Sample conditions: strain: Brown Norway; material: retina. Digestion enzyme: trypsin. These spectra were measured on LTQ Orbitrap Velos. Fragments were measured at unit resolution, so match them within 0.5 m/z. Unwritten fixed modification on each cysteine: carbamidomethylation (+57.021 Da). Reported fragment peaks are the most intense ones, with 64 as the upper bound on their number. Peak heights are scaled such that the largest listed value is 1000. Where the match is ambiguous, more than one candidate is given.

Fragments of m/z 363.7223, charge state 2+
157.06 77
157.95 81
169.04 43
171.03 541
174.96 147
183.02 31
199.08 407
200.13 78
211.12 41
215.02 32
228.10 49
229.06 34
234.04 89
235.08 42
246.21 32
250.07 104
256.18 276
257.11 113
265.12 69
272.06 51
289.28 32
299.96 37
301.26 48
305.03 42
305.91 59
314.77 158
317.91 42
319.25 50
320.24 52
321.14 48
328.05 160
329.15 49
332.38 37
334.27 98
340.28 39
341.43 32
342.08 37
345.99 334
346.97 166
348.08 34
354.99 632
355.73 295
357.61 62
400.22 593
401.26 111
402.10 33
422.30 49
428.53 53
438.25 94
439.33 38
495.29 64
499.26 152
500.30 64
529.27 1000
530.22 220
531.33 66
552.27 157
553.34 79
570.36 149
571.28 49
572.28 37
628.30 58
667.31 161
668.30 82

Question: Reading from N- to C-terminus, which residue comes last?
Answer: R, arginine.

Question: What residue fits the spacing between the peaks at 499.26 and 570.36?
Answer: Delta = 71.10; match: alanine (A) (residue mass 71.04).

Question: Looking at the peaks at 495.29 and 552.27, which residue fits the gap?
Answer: The gap amounts to 56.98; the matching residue is glycine (G) at residue mass 57.02.

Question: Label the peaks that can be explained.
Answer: 174.96: y1; 499.26: y5; 250.07: y5^2; 570.36: y6; 228.10: b2; 438.25: b4; 495.29: b5; 552.27: b6; 157.06: y1-H2O; 272.06: y3-NH3; 211.12: b2-NH3; 354.99: prec-H2O^2; 439.33: b4 iso1; 500.30: y5 iso1; 571.28: y6 iso1

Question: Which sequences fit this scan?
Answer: RAPLGGR
Estimated confidence: secure
Runners-up: nothing close

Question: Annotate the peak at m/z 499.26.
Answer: The peak at m/z 499.26 belongs to y5, i.e. the last 5 residues (PLGGR), charge 1+.

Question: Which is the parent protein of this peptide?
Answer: Hepatoma-derived growth factor-related protein 2 (Hdgfl2, Q925G1), residues 216 to 222 (other genes whose proteins hold it: 1).

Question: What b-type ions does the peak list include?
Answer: b2, b4, b5 and b6.

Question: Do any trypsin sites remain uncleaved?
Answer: 1 missed, following R1.